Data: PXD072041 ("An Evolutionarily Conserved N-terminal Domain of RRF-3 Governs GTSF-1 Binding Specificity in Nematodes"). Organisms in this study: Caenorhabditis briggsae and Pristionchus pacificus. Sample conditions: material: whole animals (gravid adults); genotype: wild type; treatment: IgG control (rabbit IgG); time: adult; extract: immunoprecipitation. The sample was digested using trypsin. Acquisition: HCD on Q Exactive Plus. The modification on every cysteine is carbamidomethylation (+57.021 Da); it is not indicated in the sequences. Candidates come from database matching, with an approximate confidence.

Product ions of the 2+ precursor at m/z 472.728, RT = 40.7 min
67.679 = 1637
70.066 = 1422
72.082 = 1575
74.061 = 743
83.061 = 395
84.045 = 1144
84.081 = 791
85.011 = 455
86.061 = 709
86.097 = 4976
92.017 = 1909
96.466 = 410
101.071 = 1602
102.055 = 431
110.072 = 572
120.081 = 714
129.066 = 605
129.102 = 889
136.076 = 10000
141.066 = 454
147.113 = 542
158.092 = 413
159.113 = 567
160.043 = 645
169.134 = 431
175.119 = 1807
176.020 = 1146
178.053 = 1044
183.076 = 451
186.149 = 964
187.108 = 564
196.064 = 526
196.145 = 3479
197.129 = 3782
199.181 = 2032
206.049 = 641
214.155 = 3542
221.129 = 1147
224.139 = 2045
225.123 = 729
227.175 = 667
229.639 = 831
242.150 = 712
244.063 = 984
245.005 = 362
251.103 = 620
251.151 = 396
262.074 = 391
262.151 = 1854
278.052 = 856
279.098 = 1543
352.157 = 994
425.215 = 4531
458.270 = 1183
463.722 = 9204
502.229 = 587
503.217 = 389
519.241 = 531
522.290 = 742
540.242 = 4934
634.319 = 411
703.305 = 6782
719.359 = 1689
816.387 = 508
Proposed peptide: QLYDYSR (firm)
PTMs: none
Chemical formula: C42H61N11O14
Calculated monoisotopic mass: 943.4399 Da
Cleavages seen: 6 of 6
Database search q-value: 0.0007
Protein match: Dehydrogenase (WBGene00114628, A0A8R1UHB7)
Species: Pristionchus pacificus
Precursor neutral mass: 943.441 Da
Order not fixed by the main ion series: none
Marked peaks:
84.045  imm. Q-NH3
86.097  imm. L/I
101.071  a1
136.076  imm. Y
158.092  y1-NH3
175.119  y1
214.155  a2
224.139  b2-H2O
225.123  b2-NH3
242.150  b2
251.103  int(YS)
262.151  y2
279.098  int(YD)
352.157  y5 2+
425.215  y3
463.722  prec-H2O 2+
502.229  b4-H2O
503.217  b4-NH3
540.242  y4
703.305  y5
816.387  y6